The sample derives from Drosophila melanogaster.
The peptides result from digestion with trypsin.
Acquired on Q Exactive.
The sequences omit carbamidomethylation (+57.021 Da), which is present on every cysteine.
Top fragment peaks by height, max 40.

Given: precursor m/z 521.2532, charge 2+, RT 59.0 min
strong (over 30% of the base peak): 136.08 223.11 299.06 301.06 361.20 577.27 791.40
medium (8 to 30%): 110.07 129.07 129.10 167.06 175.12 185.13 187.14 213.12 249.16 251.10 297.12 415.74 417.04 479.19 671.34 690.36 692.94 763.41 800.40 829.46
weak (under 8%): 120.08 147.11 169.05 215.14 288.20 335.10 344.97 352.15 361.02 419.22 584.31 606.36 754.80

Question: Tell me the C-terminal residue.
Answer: R (arginine).

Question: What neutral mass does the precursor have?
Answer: 1040.492 Da = 2 × (m/z − 1.00728).

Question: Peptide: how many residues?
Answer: The peptide has 8 residues.

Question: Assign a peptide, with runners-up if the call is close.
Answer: SYTITDWR 99%

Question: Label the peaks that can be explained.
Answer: 223.11 = a(2); 361.20 = y(2); 791.40 = y(6); 136.08 = Y immonium; 577.27 = y(4); 175.12 = y(1); 251.10 = b(2); 187.14 = internal-TI-CO; 690.36 = y(5); 215.14 = internal-TI; 352.15 = b(3)

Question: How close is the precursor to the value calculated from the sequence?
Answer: Theoretical m/z = 521.2536, thus error = -0.8 ppm.

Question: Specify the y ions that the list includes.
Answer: y1, y2, y4, y5 and y6.

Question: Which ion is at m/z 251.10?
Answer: mz=251.10; ion=b(2); description=the first 2 residues (SY), charge 1+

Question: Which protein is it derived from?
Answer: Dynein, axonemal, heavy chain 3, isoform D (Dnah3, Q9VZ77), residues 2680 to 2687.